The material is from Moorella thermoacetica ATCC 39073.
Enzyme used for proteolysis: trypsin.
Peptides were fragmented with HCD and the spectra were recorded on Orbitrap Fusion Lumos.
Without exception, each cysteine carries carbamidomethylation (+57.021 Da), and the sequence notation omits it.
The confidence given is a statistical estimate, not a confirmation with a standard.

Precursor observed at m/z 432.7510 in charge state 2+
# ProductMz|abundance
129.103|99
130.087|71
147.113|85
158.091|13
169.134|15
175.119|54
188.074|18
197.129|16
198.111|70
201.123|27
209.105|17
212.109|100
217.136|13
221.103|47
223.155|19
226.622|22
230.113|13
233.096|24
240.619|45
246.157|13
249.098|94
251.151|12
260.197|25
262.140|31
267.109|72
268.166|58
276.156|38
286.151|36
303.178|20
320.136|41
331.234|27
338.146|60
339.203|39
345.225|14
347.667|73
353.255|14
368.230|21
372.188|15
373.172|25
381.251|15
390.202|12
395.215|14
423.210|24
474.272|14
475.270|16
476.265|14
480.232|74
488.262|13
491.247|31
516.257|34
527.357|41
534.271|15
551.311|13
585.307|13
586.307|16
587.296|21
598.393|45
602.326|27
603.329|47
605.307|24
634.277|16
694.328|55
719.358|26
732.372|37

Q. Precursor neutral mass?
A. First m/z − 1.00728, then × 2: 863.487 Da.

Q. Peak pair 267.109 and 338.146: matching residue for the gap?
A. The difference is 71.037, which corresponds to alanine (A), residue mass 71.037.

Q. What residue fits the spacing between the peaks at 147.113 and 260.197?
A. The gap equals 113.084 and corresponds to leucine or isoleucine (L/I), which has a residue mass of 113.084.

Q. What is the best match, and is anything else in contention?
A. EHAPVAIK, probability 0.99

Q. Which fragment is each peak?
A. y1-18 (129.103) | b2-18 (249.098) | y1 (147.113) | b2 (267.109) | y1-17 (130.087) | b3 (338.146) | int. APV (268.166) | y6 (598.393) | b3-18 (320.136) | y5 (527.357) | int. APVA (339.203) | b5-18 (516.257) | y3 (331.234) | y2 (260.197) | b6 (605.307) | b6-18 (587.296) | y7(2+) (368.230) | b5 (534.271) | int. PVAI (381.251)

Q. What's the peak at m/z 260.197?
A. You are looking at y2 at m/z 260.197, which corresponds to the last 2 residues (IK), charge 1+.

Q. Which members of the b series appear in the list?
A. b2, b3, b5 and b6.

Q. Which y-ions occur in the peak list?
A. y1, y2, y3, y5, y6 and y7.